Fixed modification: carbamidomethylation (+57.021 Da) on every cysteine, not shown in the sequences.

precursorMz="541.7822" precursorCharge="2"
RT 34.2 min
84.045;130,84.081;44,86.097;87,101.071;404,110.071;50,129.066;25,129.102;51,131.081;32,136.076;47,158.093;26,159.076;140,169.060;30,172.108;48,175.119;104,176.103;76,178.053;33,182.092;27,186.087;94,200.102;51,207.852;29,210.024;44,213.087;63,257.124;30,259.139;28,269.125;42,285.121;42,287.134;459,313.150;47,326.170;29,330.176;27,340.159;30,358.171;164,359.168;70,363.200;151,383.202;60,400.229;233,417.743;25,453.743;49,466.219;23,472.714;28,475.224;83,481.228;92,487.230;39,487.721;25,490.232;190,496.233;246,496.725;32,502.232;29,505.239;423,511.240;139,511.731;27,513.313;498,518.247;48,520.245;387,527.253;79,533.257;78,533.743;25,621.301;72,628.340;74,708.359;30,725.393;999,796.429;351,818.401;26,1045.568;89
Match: TGQAPDLPGAR
Estimated confidence: confident
Modified residues: none; Chemical formula: C45H75N15O16; Theoretical neutral mass: 1081.5516 Da; Mass error: -1.6 ppm; Explained intensity: 61%; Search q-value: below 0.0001; Species: Amycolatopsis mediterranei; Precursor neutral mass: 1081.550 Da; Order not shown by the fragments: T1-G2, P8-A10
Peaks accounted for:
175.119,y1 +R
400.229,y4 +PGA
513.313,y5 +L
628.340,y6 +D
725.393,y7 +P
363.200,y7 2+
796.429,y8 +A
159.076,b2 +TG
287.134,b3 +Q
358.171,b4 +A
158.093,y1-NH3
383.202,y4-NH3
708.359,y7-NH3
453.743,y9-H2O 2+
269.125,b3-H2O
340.159,b4-H2O
131.081,a2
259.139,a3
330.176,a4
129.066,internal GA
172.108,internal QA-CO
186.087,internal GQ
200.102,internal QA
213.087,internal PD
257.124,internal GQA
326.170,internal PDL
84.045,Imm-Q-NH3
86.097,Imm-L/I
101.071,Imm-Q

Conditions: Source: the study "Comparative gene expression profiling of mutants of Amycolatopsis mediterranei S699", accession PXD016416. Organism: Amycolatopsis mediterranei S699. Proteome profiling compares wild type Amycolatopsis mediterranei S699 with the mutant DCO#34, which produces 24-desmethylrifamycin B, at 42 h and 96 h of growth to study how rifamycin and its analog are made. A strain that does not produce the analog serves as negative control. enzyme=trypsin. Instrument: Q Exactive.